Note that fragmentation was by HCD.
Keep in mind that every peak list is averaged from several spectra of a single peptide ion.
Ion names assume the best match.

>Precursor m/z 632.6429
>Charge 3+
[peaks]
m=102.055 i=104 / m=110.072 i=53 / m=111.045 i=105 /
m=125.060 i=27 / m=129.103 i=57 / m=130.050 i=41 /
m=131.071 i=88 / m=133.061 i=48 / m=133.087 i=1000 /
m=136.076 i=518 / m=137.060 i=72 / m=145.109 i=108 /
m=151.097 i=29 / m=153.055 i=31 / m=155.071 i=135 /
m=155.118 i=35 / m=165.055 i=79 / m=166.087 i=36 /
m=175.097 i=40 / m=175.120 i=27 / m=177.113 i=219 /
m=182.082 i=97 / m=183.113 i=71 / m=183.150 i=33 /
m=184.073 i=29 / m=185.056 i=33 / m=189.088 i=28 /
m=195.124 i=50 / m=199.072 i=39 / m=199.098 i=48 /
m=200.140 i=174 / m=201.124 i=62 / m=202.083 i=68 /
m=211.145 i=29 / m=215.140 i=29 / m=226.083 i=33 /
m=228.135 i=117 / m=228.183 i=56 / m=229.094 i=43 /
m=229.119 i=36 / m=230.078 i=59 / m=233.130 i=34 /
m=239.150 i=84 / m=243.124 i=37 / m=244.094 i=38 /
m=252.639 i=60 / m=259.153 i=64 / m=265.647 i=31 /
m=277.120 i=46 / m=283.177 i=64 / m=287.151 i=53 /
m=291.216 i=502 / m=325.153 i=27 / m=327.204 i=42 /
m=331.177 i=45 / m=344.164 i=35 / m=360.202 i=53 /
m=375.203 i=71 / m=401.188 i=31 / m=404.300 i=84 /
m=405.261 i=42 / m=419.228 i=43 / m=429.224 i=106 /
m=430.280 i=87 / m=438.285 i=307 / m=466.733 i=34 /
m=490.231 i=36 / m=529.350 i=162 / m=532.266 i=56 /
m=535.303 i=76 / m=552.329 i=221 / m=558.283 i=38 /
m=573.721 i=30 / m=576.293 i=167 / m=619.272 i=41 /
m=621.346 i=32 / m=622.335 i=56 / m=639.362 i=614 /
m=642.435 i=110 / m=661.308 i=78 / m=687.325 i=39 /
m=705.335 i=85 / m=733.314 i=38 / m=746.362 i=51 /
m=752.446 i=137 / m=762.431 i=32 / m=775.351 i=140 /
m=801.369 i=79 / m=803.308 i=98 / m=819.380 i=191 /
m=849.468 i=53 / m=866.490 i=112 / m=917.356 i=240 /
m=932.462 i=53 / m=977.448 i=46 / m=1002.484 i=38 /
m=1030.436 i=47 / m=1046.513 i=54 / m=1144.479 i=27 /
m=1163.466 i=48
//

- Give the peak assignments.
  y4: 639.362
y1: 291.216
y2: 438.285
b6: 917.356
y3: 552.329
b4-H3PO4: 576.293
y5: 752.446
y6: 866.490
intact tag: 145.109
b3-H3PO4: 429.224
immonium E: 102.055
b5: 803.308
b5-H3PO4: 705.335
y3-NH3: 535.303
b1: 259.153
y4-NH3: 622.335
b8-H3PO4: 1046.513
y6-NH3: 849.468
b2: 360.202
b7-H3PO4: 932.462
b7: 1030.436
y4-H2O: 621.346
b8: 1144.479

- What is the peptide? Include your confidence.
  * (+144.10)-NTS(+79.97)FENINISNFK(+144.10) (near certain, 98%)

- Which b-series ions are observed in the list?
  b1, b2, b5, b6, b7 and b8.